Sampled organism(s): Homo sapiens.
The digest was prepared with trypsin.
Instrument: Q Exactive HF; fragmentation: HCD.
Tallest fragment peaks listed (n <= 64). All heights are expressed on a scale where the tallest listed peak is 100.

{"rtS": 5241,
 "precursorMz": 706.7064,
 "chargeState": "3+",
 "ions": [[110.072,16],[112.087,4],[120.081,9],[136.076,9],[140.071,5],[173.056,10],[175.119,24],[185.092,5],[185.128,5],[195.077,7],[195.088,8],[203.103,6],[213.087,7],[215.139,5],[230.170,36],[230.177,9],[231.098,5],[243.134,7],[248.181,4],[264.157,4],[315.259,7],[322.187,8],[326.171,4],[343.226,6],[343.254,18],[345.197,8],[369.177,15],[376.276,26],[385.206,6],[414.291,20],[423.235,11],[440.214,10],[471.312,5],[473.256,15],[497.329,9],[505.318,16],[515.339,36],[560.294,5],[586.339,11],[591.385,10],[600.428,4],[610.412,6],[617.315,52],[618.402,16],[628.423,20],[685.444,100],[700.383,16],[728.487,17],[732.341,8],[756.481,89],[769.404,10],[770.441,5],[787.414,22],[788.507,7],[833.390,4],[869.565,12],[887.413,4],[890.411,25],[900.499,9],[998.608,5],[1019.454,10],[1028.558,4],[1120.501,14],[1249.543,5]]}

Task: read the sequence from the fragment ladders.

The precursor's neutral mass is 2117.097 Da, given m/z 706.7064 and charge 3+.

y series from the C-terminal end, starting value H2O + H+ (19.018):
y1 175.119: +156.101 = R
y2 322.187: +147.068 = F
y3 423.235: +101.048 = T
y4 560.294: +137.059 = H
y5 617.315: +57.021 = G
y6 732.341: +115.026 = D
y7 833.390: +101.049 = T
y8 890.411: +57.021 = G
y9 1019.454: +129.043 = E
y10 1120.501: +101.047 = T
y11 1249.543: +129.042 = E
End of the y ladder to MH+: 868.56 = an unread stretch

Take a proton (1.007) as the start and read the b series from the N-terminus:
b1 343.254: +342.247 = L/I with the terminal +229.16
b2 414.291: +71.037 = A
b3 515.339: +101.048 = T
b4 628.423: +113.084 = L/I
b5 685.444: +57.021 = G
b6 756.481: +71.037 = A
b7 869.565: +113.084 = L/I
b8 998.608: +129.043 = E

Matched to [+229.1629]-LATLGALETEGTDGHTFR, 2117.096 Da calc. Note that the steps do not separate L from I.

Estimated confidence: secure, 99%
Fragment annotation:
* 175.12 = y1 +R
* 322.19 = y2 +F
* 423.24 = y3 +T
* 560.29 = y4 +H
* 617.32 = y5 +G
* 732.34 = y6 +D
* 833.39 = y7 +T
* 890.41 = y8 +G
* 1019.45 = y9 +E
* 1120.50 = y10 +T
* 1249.54 = y11 +E
* 343.25 = b1 +[+229.1629]-L
* 414.29 = b2 +A
* 515.34 = b3 +T
* 628.42 = b4 +L
* 685.44 = b5 +G
* 756.48 = b6 +A
* 869.57 = b7 +L
* 998.61 = b8 +E
* 497.33 = b3-H2O
* 610.41 = b4-H2O
* 315.26 = a1
* 600.43 = a4
* 728.49 = a6
* 173.06 = internal DG
* 185.13 = internal AL
* 195.09 = internal GH
* 203.10 = internal ET-CO
* 213.09 = internal ET-H2O
* 215.14 = internal TL
* 231.10 = internal ET
* 243.13 = internal LE
* 110.07 = imm(H)
* 112.09 = imm(R-NH3)
* 120.08 = imm(F)
* 230.17 = whole tag